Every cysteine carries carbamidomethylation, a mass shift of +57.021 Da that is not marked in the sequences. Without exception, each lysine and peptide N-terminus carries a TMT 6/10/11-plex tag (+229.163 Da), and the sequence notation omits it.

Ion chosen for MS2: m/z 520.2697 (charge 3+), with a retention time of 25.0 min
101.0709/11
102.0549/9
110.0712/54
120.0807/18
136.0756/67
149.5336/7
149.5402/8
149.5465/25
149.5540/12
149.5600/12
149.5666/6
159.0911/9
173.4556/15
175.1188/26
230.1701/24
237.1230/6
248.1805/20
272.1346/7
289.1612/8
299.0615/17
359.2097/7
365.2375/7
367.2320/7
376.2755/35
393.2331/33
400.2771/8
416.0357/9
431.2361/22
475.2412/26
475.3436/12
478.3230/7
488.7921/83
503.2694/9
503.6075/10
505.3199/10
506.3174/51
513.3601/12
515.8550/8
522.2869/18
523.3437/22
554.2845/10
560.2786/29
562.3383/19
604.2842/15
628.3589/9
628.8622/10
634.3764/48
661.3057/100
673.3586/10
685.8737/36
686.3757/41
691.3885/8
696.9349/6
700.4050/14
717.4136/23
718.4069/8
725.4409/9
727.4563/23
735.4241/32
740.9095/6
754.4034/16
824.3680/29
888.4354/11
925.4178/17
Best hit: YLQTYGEWNR, confident, 99%
Elemental formula: C69[13C]4H104N17[15N]O20
Precursor mass error: +6.0 ppm
Intensity explained: 43%
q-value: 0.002
Order not fixed by the main ion series: none
Peak labels: 101.0709 imm(Q), 102.0549 imm(E), 136.0756 imm(Y), 159.0911 imm(W), 175.1188 y1, 230.1701 whole tag, 272.1346 y2-NH3, 289.1612 y2, 365.2375 a1, 393.2331 b1, 475.2412 y3, 478.3230 a2, 506.3174 b2, 604.2842 y4, 634.3764 b3, 661.3057 y5, 717.4136 b4-H2O, 735.4241 b4, 824.3680 y6, 925.4178 y7

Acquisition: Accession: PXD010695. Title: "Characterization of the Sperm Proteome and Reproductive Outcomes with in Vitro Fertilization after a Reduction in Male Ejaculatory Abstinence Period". Sample organism: Homo sapiens. Conditions of this sample: material: sperm from semen; clinical group: normal. The proteins underwent trypsin digestion. Acquired on Orbitrap Fusion with HCD.